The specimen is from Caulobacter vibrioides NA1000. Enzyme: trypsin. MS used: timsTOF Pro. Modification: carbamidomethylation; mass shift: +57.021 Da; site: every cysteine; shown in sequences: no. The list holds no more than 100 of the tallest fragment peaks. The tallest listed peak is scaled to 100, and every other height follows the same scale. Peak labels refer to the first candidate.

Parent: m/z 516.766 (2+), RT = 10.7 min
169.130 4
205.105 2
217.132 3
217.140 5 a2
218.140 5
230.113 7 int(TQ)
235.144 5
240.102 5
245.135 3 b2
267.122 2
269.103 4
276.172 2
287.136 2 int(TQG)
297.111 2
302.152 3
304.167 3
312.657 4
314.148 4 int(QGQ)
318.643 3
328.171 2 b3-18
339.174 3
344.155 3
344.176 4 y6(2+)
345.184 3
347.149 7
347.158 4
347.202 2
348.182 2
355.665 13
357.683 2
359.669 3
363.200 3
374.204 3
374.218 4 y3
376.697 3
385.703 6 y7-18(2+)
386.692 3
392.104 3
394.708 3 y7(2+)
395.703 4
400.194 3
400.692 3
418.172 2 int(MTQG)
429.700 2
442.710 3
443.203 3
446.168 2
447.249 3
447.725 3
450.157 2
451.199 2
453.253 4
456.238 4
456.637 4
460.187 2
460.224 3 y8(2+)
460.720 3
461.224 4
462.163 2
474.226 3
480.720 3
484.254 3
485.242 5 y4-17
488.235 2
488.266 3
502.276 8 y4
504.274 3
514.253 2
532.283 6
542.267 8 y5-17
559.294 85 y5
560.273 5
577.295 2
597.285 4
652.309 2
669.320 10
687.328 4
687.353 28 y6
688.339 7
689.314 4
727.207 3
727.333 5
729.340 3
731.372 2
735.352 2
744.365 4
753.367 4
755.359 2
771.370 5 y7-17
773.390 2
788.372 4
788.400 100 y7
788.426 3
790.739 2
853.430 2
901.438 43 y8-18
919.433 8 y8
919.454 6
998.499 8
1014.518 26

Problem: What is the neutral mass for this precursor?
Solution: 1031.517 Da. Working: subtract the proton mass 1.00728 from the m/z, then multiply by 2.

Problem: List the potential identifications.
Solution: LMTQGQQAR, confident

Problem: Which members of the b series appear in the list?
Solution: b2.